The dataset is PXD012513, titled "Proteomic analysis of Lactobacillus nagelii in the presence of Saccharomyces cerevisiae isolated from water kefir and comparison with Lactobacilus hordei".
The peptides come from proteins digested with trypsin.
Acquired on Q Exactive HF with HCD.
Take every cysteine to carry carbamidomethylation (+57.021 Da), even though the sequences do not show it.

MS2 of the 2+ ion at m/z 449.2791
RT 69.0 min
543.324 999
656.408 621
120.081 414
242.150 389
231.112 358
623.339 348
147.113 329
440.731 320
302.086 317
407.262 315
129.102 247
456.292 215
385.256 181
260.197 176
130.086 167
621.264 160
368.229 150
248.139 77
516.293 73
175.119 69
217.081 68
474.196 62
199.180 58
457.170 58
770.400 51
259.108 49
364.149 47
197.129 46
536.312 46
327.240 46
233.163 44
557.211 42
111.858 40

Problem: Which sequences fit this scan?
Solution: AGLLSAPLR (confidence 99%)

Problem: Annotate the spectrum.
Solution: 175.12 -> y1 | 242.15 -> b3 | 368.23 -> y3-NH3 | 385.26 -> y3 | 456.29 -> y4 | 543.32 -> y5 | 656.41 -> y6

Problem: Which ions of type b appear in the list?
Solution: b3.

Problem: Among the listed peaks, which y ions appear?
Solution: y1, y3, y4, y5 and y6.

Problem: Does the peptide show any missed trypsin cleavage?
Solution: None present.

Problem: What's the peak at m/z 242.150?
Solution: m/z 242.150 is due to b3, that is, the first 3 residues (AGL), charge 1+.